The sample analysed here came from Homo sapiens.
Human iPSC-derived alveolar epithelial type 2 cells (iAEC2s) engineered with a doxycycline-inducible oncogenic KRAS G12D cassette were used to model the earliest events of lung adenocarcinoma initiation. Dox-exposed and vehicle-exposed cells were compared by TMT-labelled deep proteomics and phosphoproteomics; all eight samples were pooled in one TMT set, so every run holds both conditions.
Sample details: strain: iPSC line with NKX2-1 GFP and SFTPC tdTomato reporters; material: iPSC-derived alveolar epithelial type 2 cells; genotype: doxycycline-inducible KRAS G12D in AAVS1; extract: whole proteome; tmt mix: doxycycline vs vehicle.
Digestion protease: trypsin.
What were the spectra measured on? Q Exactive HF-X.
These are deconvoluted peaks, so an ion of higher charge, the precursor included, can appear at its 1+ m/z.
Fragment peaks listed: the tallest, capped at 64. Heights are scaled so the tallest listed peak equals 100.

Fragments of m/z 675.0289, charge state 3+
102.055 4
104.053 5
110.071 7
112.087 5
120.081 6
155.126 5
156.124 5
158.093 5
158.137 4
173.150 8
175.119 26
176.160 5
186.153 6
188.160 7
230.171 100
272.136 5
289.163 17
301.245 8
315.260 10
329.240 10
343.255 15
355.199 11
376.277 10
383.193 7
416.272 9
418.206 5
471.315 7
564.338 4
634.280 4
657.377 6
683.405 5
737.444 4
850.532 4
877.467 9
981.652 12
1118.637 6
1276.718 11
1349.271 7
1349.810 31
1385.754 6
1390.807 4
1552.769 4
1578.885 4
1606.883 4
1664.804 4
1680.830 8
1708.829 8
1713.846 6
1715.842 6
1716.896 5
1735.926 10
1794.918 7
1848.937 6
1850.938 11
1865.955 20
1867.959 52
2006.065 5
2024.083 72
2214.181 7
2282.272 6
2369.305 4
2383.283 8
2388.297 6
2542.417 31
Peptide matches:
1. [+229.1629]-LQGEMMK[+229.1629]LSEENR 0.99
Modified residues: a TMT 6/10/11-plex tag on the N-terminus and a TMT 6/10/11-plex tag on K7
Chemical formula: C79[13C]8H149N21[15N]2O27S2
Theoretical neutral mass: 2022.0644 Da
Cleavages seen: 8 of 12
Source protein: Vesicle-associated membrane protein-associated protein A (VAPA, Q9P0L0)
Organism: Homo sapiens
Neutral mass: 2022.065 Da
Stretches of unproven order: G3-E4, M5-K7, S9-E10
Peaks accounted for: 230.171 cleaved tag | 175.119 y1 | 289.163 y2 | 343.255 b1 | 1276.718 b7 | 315.260 a1 | 1680.830 y12 | 471.315 b2 | 657.377 b4 | 272.136 y2-NH3 | 112.087 imm R-NH3 | 104.053 imm M | 158.093 y1-NH3 | 1716.896 b11-H2O | 418.206 y3 | 1552.769 y11 | 102.055 imm E | 634.280 y5